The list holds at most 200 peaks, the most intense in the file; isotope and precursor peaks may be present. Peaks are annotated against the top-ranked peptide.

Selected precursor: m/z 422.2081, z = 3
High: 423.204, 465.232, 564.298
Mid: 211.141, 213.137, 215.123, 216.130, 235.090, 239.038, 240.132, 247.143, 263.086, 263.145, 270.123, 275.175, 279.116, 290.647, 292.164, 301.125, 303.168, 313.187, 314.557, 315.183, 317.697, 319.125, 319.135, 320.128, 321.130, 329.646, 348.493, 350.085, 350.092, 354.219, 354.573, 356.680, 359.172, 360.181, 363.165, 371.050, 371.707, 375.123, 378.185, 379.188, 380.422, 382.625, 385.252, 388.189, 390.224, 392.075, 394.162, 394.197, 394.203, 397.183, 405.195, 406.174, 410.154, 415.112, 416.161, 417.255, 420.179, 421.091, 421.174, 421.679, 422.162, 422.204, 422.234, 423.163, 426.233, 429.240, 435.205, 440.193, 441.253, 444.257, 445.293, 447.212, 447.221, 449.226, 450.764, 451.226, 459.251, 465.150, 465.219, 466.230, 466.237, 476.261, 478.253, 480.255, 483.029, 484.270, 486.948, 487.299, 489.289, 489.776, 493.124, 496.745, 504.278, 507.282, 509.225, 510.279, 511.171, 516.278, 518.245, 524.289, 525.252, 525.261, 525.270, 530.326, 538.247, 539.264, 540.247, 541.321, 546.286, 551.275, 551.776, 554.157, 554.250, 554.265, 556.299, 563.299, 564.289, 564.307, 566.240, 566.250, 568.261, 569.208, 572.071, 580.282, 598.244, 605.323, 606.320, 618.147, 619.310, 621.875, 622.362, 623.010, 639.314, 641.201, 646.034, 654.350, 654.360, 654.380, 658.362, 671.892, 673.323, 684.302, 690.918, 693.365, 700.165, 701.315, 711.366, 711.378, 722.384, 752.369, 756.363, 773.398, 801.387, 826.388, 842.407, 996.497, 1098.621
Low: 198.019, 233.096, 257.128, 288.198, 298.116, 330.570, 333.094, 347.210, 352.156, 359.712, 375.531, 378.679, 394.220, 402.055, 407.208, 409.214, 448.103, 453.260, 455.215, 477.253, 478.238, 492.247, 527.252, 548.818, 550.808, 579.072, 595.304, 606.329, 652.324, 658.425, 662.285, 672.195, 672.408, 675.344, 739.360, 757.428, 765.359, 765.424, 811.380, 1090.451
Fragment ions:
465.232: y5
564.298: y6 +V
711.366: y7 +F
842.407: y8 +M
551.275: y10++ +KM
292.164: b2 +YK
554.250: b4 +MM
701.315: b5 +F
580.282: b10++
319.125: y4-H2O
447.221: y5-H2O
546.286: y6-H2O
405.195: b3-H2O
673.323: a5
422.204: parent+++
303.168: internal KSS
378.185: internal MFV
410.154: internal MMF
509.225: internal MMFV
320.128: y4-H2O isotope
466.237: y5 isotope
551.776: y10++ isotope
Rank 1: YKMMFVKSSGS, 99%
PTMs: none
Precursor mass error: +2.6 ppm
Precursor neutral mass: 1263.602 Da
Residues whose order the peaks leave open: K7-G10

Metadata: Source organism: Mus musculus. No digest: the peptides were measured without adding a protease. MS used: timsTOF HT.